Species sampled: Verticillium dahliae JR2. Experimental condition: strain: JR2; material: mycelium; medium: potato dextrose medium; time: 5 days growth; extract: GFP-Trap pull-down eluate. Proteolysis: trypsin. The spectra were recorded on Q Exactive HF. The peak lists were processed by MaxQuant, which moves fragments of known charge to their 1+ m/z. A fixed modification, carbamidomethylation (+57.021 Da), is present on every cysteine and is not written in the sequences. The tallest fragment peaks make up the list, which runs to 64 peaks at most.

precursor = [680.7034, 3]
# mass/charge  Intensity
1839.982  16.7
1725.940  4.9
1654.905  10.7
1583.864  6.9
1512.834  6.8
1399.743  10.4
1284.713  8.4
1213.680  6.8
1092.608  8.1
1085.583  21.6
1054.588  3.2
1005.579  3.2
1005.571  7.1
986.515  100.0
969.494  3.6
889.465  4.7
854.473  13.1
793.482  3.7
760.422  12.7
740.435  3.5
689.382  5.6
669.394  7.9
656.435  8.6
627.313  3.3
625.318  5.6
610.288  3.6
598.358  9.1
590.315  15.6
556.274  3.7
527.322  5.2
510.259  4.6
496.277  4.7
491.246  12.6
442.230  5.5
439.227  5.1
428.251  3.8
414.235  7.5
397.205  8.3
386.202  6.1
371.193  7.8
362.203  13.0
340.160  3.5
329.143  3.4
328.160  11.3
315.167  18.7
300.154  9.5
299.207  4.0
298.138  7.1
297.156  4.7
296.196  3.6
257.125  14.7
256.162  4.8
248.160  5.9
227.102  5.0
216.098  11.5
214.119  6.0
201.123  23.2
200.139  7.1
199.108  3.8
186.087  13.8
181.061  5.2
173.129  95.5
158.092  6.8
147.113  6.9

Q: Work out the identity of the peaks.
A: 147.11 -> y1, 362.20 -> y3, 491.25 -> y4, 590.32 -> y5, 689.38 -> y6, 760.42 -> y7, 889.47 -> y8, 986.52 -> y9, 1085.58 -> y10, 1213.68 -> y11, 1284.71 -> y12, 1399.74 -> y13, 1512.83 -> y14, 1583.86 -> y15, 1654.91 -> y16, 1725.94 -> y17, 1839.98 -> y18, 201.12 -> b2, 315.17 -> b3, 386.20 -> b4, 1054.59 -> b11, 969.49 -> y9-NH3, 854.47 -> y17-H2O++, 297.16 -> b3-H2O, 298.14 -> b3-NH3, 439.23 -> b5-H2O, 173.13 -> a2, 158.09 -> int NA-CO, 186.09 -> int NA, 199.11 -> int PE-CO, 200.14 -> int AK, 214.12 -> int VN, 216.10 -> int SQ, 227.10 -> int PE, 257.13 -> int NAA, 299.21 -> int AKV, 300.15 -> int ALD, 328.16 -> int NAAA, 371.19 -> int AALD, 397.21 -> int VPEA, 414.24 -> int DAKV, 428.25 -> int LDAK, 496.28 -> int PEAVV, 625.32 -> int PEAVVE

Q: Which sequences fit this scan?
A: TVNAAALDAKVPEAVVESQK
Estimated probability: 99%
Lower-ranked matches: none

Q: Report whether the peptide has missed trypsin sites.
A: The number of missed sites is 1: after K10.

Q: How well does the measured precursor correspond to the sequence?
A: -0.7 ppm, based on a calculated m/z of 680.7039.

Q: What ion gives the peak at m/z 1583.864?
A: The signal at m/z 1583.864 is annotated y15: the last 15 residues (ALDAKVPEAVVESQK), charge 1+.

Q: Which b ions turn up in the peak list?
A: b2, b3, b4 and b11.